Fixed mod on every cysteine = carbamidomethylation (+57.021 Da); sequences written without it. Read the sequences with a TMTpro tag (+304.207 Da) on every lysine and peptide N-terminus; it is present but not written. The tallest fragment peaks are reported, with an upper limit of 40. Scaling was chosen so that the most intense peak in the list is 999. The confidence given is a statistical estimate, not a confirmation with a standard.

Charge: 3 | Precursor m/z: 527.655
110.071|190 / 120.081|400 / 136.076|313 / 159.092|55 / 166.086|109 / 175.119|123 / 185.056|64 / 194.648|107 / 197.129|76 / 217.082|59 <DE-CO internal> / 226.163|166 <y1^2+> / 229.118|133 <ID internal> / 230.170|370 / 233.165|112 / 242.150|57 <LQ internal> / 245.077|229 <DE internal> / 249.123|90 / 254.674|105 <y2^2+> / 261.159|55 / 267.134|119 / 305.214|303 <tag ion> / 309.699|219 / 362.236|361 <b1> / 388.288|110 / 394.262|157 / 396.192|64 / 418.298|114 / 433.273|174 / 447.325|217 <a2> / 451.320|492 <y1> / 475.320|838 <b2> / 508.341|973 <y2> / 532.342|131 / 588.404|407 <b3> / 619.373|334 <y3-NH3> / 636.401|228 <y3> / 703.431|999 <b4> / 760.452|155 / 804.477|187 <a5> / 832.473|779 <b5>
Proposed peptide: GIIDELQGK [0.99]
Modifications: only the fixed ones; Intensity explained: 67%; Bond coverage: 8 of 8; From protein: Folliculin (FLCN, Q8NFG4); Species: Homo sapiens

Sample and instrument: The origin of the sample is Homo sapiens. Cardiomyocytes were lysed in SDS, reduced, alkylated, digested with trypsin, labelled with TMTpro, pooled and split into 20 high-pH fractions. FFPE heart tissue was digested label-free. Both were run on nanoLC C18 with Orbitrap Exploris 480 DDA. Digest: trypsin. How were the spectra acquired? On Orbitrap Exploris 480, using HCD.